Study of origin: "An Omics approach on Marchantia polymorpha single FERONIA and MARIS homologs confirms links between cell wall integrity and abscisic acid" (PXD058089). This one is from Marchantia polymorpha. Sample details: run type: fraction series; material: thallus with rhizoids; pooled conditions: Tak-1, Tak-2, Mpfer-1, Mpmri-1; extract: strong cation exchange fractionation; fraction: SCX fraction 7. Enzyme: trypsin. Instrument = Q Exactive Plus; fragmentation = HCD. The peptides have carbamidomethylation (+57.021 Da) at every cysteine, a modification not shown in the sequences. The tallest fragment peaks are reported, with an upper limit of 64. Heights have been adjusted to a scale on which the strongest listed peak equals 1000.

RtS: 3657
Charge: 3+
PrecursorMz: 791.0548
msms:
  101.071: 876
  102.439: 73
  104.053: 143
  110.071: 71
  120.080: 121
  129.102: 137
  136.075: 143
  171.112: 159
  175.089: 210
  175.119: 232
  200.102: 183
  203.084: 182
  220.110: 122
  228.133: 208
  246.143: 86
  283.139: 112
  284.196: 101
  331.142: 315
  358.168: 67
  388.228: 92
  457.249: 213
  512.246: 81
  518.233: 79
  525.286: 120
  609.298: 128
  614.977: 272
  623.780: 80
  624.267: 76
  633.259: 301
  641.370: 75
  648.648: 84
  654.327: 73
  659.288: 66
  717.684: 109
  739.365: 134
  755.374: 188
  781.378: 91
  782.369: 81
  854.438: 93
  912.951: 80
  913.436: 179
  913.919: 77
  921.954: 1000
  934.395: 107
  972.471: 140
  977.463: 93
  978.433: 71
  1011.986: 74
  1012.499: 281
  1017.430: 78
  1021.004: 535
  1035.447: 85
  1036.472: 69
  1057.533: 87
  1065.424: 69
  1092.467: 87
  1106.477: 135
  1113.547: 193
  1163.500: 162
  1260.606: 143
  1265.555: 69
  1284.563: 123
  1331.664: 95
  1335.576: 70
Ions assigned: 175.119 -> y1, 388.228 -> y3, 525.286 -> y4, 654.327 -> y5, 755.374 -> y6, 854.438 -> y7, 1331.664 -> y12, 921.954 -> y17^2+, 972.471 -> y18^2+, 1021.004 -> y19^2+, 203.084 -> b2, 331.142 -> b3, 912.951 -> y17-H2O^2+, 913.436 -> y17-NH3^2+, 175.089 -> a2, 200.102 -> int(AQ), 283.139 -> int(PGQ), 358.168 -> int(QTQ), 512.246 -> int(PGQTQ), 101.071 -> imm Q, 104.053 -> imm M, 110.071 -> imm H, 120.080 -> imm F
Proposed sequence: MAQPTPGQTQAFTGTVTEHNVR [99%]
Elemental formula: C100H159N31O34S
Calculated monoisotopic mass: 2370.1386 Da
Precursor mass error: +1.7 ppm
Share of listed intensity explained: 51%
Bonds covered: 11 of 21
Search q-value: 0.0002
Measured neutral mass: 2370.143 Da
Order not fixed by the main ion series: M1-A2, P6-Q10, A11-T15, N20-V21